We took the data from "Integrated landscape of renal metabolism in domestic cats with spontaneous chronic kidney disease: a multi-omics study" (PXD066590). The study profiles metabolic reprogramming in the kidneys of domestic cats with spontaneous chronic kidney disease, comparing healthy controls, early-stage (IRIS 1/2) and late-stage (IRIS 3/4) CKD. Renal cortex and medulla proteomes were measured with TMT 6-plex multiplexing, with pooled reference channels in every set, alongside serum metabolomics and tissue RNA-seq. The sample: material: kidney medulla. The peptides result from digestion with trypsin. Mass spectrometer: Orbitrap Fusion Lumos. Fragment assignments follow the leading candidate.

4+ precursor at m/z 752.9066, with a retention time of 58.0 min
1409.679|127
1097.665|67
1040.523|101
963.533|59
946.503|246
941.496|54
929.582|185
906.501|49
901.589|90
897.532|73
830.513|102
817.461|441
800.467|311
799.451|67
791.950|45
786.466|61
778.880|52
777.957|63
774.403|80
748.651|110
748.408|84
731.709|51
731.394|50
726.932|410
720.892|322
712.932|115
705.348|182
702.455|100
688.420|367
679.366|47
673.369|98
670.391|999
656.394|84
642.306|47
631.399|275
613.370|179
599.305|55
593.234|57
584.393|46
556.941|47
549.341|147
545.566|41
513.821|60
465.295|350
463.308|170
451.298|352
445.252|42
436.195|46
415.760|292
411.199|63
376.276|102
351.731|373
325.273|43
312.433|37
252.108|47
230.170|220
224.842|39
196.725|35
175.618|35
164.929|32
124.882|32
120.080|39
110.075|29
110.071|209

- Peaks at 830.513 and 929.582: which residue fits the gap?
  Subtraction gives 99.069, which matches the residue mass of valine (V) (99.068).

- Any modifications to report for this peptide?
  Yes, the peptide is modified: a TMT 6/10/11-plex tag on the N-terminus, a TMT 6/10/11-plex tag on K1 and a TMT 6/10/11-plex tag on K21.

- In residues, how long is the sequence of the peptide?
  Residues: 21.

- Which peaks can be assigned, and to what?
  376.276: y1
463.308: y2
631.399: y4
688.420: y5
817.461: y6
946.503: y7
599.305: y9^2
1409.679: y11
705.348: y11^2
778.880: y12^2
1040.523: y17^2
702.455: b2
351.731: b2^2
830.513: b3
415.760: b3^2
929.582: b4
465.295: b4^2
513.821: b5^2
1097.665: b6
549.341: b6^2
613.370: b7^2
670.391: b8^2
726.932: b9^2
800.467: b10^2
906.501: b12^2
963.533: b13^2
731.394: b15^3
774.403: b16^3
799.451: y6-H2O
791.950: b10-NH3^2
901.589: a4
748.408: precursor-H2O^4
748.651: precursor-NH3^4
252.108: internal NH
411.199: internal PAQN
593.234: internal PDNHE
110.071: Imm-H
120.080: Imm-F
230.170: cleaved tag

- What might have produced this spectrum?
  [+229.1629]-K[+229.1629]DQVPAQNIFPDNHEEGPASK[+229.1629]
Estimated confidence: confident